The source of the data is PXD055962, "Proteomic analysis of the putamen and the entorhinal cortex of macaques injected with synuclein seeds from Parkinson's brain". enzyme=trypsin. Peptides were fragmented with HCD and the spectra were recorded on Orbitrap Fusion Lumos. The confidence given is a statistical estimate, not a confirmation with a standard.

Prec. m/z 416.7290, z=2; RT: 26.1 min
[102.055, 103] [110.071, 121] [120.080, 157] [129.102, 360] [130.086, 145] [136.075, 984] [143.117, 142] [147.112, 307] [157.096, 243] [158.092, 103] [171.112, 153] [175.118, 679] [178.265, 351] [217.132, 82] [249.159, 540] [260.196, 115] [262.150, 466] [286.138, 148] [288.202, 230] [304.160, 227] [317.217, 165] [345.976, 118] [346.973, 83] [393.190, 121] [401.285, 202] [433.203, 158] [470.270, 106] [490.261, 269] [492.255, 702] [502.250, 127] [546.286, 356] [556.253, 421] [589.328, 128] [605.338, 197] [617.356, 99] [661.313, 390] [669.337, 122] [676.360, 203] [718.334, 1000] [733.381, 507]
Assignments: 175.118 y1, 262.150 y2, 490.261 y4, 589.328 y5, 676.360 y6, 733.381 y7, 157.096 b2, 158.092 y1-NH3, 129.102 a2
Shortlist:
- VGSVLDSR (99%)
Modified residues: none; Bonds covered: 6 of 7; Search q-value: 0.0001; Observed mass: 831.443 Da